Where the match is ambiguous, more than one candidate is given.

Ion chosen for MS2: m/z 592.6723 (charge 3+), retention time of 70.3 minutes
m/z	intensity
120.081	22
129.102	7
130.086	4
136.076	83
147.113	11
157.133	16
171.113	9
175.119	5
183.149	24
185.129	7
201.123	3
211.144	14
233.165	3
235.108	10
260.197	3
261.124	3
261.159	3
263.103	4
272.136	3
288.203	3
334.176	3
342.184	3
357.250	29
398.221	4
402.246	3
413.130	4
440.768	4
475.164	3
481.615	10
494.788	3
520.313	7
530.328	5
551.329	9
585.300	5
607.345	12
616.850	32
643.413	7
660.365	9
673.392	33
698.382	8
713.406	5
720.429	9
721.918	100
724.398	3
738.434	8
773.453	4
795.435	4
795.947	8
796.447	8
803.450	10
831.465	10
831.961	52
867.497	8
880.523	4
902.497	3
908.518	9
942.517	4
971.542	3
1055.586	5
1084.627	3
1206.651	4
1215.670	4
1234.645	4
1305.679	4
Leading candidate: IGYPLMIRPSFVLGGR
Confidence in the match: 0.99
Formula: C83H134N22O19S
Calculated mass: 1774.9916 Da
Error: +1.9 ppm
Explained intensity: 63%
Bond coverage: 9 of 15
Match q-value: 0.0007
Observed mass: 1774.995 Da
Fragment assignments: y13++ at 721.918, immonium Y at 136.076, y15++ at 831.961, y12++ at 673.392, y11++ at 616.850, internal PL-CO at 183.149, immonium F at 120.081, internal PL at 211.144, y14++ at 803.450, y13+++ at 481.615, internal SF at 235.108, b2 at 171.113, y10++ at 551.329, y13-NH3++ at 713.406, y1 at 175.119, y11-NH3 at 1215.670, y9-NH3 at 971.542, y4 at 402.246, internal PLM at 342.184, y9++ at 494.788, y3-NH3 at 272.136, b3 at 334.176, y10-NH3 at 1084.627, internal YP at 261.124
Apparently also in the isolation window: LADERLPLFLSYPIK, charge 3, m/z 592.34; its peaks: y1 at 147.113, b2 at 185.129, y2 at 260.197, y3 at 357.250, y4 at 520.313, b5 at 585.300, y5 at 607.345, b6 at 698.382, y6 at 720.429, b7 at 795.435, y7 at 867.497, b8 at 908.518, b9 at 1055.586

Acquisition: Digestion protease: trypsin. Which instrument and fragmentation? Orbitrap Exploris 480 and HCD.